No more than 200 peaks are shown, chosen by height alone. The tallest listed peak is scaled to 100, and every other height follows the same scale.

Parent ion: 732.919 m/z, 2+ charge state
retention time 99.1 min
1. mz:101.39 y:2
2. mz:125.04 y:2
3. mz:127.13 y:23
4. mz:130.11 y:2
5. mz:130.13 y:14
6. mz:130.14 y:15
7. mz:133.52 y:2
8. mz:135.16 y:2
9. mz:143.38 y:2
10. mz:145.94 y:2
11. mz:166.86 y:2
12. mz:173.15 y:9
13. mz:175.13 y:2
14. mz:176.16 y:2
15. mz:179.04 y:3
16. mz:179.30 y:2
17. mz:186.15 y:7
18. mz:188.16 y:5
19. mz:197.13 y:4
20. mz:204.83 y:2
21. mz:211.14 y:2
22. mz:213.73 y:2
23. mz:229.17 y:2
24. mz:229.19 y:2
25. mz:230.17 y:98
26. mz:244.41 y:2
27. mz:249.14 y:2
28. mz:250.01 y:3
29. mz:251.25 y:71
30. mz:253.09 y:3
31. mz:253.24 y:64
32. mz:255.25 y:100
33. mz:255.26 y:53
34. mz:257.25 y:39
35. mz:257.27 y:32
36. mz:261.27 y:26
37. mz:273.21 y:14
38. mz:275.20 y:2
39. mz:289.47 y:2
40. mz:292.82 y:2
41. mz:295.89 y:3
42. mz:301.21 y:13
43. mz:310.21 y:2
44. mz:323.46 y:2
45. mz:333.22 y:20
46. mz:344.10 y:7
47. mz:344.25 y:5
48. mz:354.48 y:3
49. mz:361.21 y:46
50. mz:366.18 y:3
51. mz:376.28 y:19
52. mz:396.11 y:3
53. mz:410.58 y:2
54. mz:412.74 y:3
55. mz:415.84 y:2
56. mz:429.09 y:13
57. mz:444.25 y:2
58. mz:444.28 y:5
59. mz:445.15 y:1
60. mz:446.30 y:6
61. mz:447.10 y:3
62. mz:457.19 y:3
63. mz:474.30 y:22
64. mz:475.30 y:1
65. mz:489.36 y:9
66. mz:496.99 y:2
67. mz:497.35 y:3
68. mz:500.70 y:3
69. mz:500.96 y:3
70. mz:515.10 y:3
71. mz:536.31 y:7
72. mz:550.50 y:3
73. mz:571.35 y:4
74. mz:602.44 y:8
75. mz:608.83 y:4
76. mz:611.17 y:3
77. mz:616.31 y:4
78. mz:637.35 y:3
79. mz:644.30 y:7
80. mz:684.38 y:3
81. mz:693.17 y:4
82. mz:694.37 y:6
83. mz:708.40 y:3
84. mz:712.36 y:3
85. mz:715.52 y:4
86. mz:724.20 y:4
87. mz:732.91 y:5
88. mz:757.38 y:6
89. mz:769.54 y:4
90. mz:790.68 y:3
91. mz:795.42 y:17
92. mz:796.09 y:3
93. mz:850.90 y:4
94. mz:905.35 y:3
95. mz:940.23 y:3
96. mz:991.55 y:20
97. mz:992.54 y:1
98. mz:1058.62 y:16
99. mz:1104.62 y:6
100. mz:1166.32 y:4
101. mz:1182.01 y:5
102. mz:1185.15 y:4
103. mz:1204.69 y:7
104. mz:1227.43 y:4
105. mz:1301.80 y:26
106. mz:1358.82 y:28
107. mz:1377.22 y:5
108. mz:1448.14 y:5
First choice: [TMT6plex]-MLPVTGTC[Carbamidomethyl]K[TMT6plex]
Confidence in the match: 0.99
Molecular formula: C58[13C]8H115N13[15N]2O17S2; Calculated mass: 1463.8246 Da; Share of listed intensity explained: 31%; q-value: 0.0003; Source protein: THUMP domain-containing protein 1 (A0A3Q2FX55); Residues: 156-164
Ion assignments: reporter ion 127.13 | reporter ion 130.13 | reporter ion 130.14 | whole tag 230.17 | a1 333.22 | b1 361.21 | y1 376.28 | a2 446.30 | b2 474.30 | b2 M+1 475.30 | y2 536.31 | b3 571.35 | y3 637.35 | y4 694.37 | precursor 2+ 732.91 | y5 795.42 | y7 991.55 | y7 M+1 992.54 | y8 1104.62

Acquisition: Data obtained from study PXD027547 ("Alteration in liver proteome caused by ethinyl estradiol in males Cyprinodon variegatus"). Sampled organism(s): Cyprinodon variegatus. Experimental condition: run type: fraction series; material: liver; sex: male; TMT mix: 5 ethinyl estradiol 100 ng/L pools and 5 solvent control (DMSO) pools; time: 7 days exposure. Protease: trypsin. Measurements were performed with LTQ Orbitrap Elite as the instrument.